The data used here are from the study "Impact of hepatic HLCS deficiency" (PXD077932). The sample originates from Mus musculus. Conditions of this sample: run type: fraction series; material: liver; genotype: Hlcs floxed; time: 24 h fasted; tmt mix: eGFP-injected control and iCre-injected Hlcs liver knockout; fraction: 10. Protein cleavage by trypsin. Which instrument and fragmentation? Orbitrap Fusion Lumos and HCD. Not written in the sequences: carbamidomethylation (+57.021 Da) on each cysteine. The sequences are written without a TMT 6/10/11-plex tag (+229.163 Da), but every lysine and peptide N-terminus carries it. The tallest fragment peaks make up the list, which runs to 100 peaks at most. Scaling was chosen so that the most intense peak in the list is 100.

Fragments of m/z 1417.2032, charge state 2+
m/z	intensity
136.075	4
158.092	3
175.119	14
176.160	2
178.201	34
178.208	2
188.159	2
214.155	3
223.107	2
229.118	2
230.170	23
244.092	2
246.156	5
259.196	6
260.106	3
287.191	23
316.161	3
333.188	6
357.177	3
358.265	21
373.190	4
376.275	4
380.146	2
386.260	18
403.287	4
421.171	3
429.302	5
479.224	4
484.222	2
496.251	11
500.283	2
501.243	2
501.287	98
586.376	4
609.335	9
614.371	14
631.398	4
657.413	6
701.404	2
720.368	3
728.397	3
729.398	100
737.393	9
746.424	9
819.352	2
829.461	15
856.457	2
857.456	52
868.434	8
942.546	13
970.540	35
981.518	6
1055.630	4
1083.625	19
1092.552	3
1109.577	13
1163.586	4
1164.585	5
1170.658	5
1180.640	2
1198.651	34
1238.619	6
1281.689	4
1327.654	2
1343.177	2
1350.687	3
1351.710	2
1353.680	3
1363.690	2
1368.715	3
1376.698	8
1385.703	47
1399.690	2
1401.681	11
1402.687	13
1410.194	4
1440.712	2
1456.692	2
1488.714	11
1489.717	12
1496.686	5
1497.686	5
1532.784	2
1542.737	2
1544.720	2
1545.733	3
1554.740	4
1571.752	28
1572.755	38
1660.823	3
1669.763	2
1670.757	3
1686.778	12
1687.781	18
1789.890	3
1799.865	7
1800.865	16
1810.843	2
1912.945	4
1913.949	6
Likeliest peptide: GVDLDQLLDM[Oxidation]SYEQLMQLYSAR, probability 99%
PTMs: oxidation on M10
Formula: C120[13C]4H198N29[15N]O41S2
Calculated mass: 2832.3877 Da
Mass error: +1.5 ppm
Bond coverage: 21 of 21
Source protein: Small ribosomal subunit protein uS19 (Rps15, P62843)
Observed mass: 2832.392 Da
Peak annotations:
136.075 imm. Y
158.092 y1-NH3
175.119 y1
229.118 int. DL
230.170 cleaved tag
244.092 int. DQ
246.156 y2
259.196 a1
260.106 int. MQ
287.191 b1
316.161 y3-NH3
333.188 y3
357.177 int. LDQ
358.265 a2
373.190 int. QLM
380.146 int. SYE
386.260 b2
421.171 int. YEQ
479.224 y4-NH3
496.251 y4
501.287 b3
586.376 a4
609.335 y5
614.371 b4
701.404 a5
720.368 y6-NH3
729.398 b5
737.393 y6
829.461 a6
857.456 b6
868.434 y7
942.546 a7
970.540 b7
981.518 y8
1055.630 a8
1083.625 b8
1092.552 y9-NH3
1109.577 y9
1170.658 a9
1180.640 b9-H2O
1198.651 b9
1238.619 y10
1281.689 b10-CH4SO
1368.715 b11-CH4SO
1401.681 y11
1402.687 y11 13C
1488.714 y12
1489.717 y12 13C
1571.752 y13-CH4SO
1572.755 y13-CH4SO 13C
1660.823 b13-CH4SO
1686.778 y14-CH4SO
1687.781 y14-CH4SO 13C
1799.865 y15-CH4SO
1912.945 y16-CH4SO
1913.949 y16-CH4SO 13C